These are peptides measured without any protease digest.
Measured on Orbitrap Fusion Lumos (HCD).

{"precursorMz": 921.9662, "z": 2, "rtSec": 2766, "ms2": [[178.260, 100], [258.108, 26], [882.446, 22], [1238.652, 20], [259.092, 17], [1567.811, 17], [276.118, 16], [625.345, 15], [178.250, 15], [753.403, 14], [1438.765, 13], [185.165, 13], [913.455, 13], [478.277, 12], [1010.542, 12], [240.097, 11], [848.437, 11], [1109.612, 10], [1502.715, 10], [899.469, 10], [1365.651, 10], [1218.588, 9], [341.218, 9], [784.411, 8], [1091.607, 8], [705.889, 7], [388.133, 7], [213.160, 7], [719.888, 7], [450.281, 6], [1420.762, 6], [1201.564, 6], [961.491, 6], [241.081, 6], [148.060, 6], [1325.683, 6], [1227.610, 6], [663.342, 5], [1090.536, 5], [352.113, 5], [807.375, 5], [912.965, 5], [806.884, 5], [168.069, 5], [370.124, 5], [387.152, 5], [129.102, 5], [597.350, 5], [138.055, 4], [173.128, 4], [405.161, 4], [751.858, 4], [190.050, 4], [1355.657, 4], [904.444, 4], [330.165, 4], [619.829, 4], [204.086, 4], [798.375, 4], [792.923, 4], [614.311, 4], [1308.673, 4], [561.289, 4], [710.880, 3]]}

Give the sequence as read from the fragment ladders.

The precursor ion at m/z 921.9662 carries charge 2+, so its neutral mass is 1841.918 Da.

y series, read from the C-terminus, starting from water plus a proton (19.018):
y1 148.060: +129.042 = E
y2 276.118: +128.058 = Q
y3 405.161: +129.043 = E
y? 961.491: +556.330 = an unresolved gap
y? 1090.536: +129.045 = E
y? 1218.588: +128.052 = Q
y? 1365.651: +147.063 = F
y? 1502.715: +137.064 = H
What is left from the last y ion to MH+: 340.21 = an unresolved gap

b series (read from the N-terminus; start 1.007, a proton):
b2 213.160: +212.153 = a gap that could be L/I + V
b3 341.218: +128.058 = Q
b4 478.277: +137.059 = H
b5 625.345: +147.068 = F
b6 753.403: +128.058 = Q
b7 882.446: +129.043 = E
b8 1010.542: +128.096 = K
b9 1109.612: +99.070 = V
b10 1238.652: +129.040 = E
b11 1325.683: +87.031 = S
b12 1438.765: +113.082 = L/I
b13 1567.811: +129.046 = E
Difference between MH+ less water and the last b ion: 257.10 = a gap that could be A + W, or E + Q

Combined: <212.153>QHFQEKVESLEQE. These steps give only the mass of each gap. Leu and Ile weigh the same, so both are written L.

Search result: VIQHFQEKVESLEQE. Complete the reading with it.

212.153: VI, 212.152 by calculation
The whole peptide comes to 1841.916 Da, against 1841.918 measured.

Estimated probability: 99%
Fragment matches:
258.11	y2-H2O+
882.45	b7+
1238.65	b10+
259.09	y2-NH3+
1567.81	b13+
276.12	y2+
625.35	b5+
753.40	b6+
1438.77	b12+
185.17	a2+
913.46	p-NH3++
478.28	b4+
1010.54	b8+
848.44	b14++
1109.61	b9+
1502.72	y12+
1365.65	y11+
1218.59	y10+
341.22	b3+
784.41	b13++
1091.61	b9-H2O+
388.13	y3-NH3+
213.16	b2+
719.89	b12++
450.28	a4+
1420.76	b12-H2O+
1201.56	y10-NH3+
961.49	y8+
148.06	y1+
1325.68	b11+
663.34	b11++
1090.54	y9+
807.38	y13-NH3++
912.97	p-H2O++
806.88	y13-H2O++
387.15	y3-H2O+
597.35	a5+
405.16	y3+
751.86	y12++
330.17	int ESL
619.83	b10++
710.88	b12-H2O++